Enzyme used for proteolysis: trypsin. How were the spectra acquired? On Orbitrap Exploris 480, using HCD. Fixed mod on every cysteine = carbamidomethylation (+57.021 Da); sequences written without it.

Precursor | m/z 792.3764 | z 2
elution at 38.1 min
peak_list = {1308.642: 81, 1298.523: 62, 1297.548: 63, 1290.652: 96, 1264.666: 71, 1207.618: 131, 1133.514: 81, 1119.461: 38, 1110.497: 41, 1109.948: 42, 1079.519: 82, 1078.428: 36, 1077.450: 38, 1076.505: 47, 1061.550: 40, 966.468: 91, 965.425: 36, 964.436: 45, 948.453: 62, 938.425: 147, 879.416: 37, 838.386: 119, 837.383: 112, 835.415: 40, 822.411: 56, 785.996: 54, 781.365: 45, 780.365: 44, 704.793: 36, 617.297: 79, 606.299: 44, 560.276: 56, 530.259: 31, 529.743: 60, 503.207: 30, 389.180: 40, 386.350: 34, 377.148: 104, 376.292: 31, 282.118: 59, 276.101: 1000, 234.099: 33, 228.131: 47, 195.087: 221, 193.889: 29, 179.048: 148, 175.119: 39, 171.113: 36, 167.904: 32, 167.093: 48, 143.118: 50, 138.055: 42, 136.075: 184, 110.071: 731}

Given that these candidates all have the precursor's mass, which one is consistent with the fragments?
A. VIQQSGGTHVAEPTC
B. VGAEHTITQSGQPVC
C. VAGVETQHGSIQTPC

Candidate C, VAGVETQHGSIQTPC. Matched b and y ions per candidate: 3 for A, 2 for B and 10 for C.

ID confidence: high
Peak labels:
- 110.071: immonium H
- 143.118: a2
- 167.093: int. HG-CO
- 171.113: b2
- 179.048: y1
- 195.087: int. HG
- 228.131: b3
- 276.101: y2
- 282.118: int. HGS
- 377.148: y3
- 822.411: b8
- 879.416: b9
- 948.453: b10-H2O
- 966.468: b10
- 1061.550: b11-H2O
- 1110.497: y10-H2O
- 1207.618: b12
- 1290.652: b13-H2O
- 1308.642: b13